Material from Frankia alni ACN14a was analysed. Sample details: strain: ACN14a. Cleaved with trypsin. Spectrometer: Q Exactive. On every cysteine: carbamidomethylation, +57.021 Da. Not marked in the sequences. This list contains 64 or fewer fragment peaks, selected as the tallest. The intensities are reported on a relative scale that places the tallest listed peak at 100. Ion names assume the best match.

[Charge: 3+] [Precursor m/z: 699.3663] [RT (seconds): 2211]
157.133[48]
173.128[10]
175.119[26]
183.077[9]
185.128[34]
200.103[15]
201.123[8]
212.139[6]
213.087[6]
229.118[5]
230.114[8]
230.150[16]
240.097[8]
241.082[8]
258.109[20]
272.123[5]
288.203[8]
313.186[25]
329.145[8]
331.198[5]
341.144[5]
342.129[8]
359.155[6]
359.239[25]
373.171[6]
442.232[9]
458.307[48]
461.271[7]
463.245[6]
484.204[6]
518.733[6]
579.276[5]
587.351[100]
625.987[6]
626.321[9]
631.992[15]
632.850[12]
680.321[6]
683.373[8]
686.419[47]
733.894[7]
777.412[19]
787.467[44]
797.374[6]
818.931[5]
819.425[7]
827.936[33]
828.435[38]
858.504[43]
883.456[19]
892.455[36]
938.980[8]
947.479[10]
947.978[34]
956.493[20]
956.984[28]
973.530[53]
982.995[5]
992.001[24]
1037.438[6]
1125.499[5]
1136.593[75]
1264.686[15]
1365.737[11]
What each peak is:
157.13	a2+
173.13	int TV-CO
175.12	y1+
185.13	b2+
200.10	int AQ
201.12	int TV
212.14	int TK-H2O
229.12	int VE
230.11	int QE-CO
230.15	int TK
240.10	int QE-H2O
258.11	int QE
288.20	y2+
313.19	b3+
329.15	int AQE
331.20	int TTK
341.14	int QET-H2O
359.16	int QET
359.24	y3+
442.23	b4+
458.31	y4+
587.35	y5+
632.85	y11++
683.37	y12++
686.42	y6+
733.89	y13++
777.41	y14++
787.47	y7+
818.93	y15-H2O++
819.43	y15-NH3++
827.94	y15++
828.44	y15++ iso1
858.50	y8+
883.46	y16-H2O++
892.46	y16++
947.48	y17-H2O++
947.98	y17-NH3++
956.49	y17++
973.53	y9+
983.00	y18-H2O++
992.00	y18++
1136.59	y10+
1264.69	y11+
1365.74	y12+
Leading candidate: LAQETSTTKYDATVEVAIR
ID confidence: 0.99
Not ruled out: none found
Modifications: none
Chemical formula: C90H150N24O33
Theoretical neutral mass: 2095.0797 Da
Source protein: Large ribosomal subunit protein uL1 (rplA, Q0RRT5)
Position in protein: 28-46
Organism: Frankia alni
Measured neutral mass: 2095.077 Da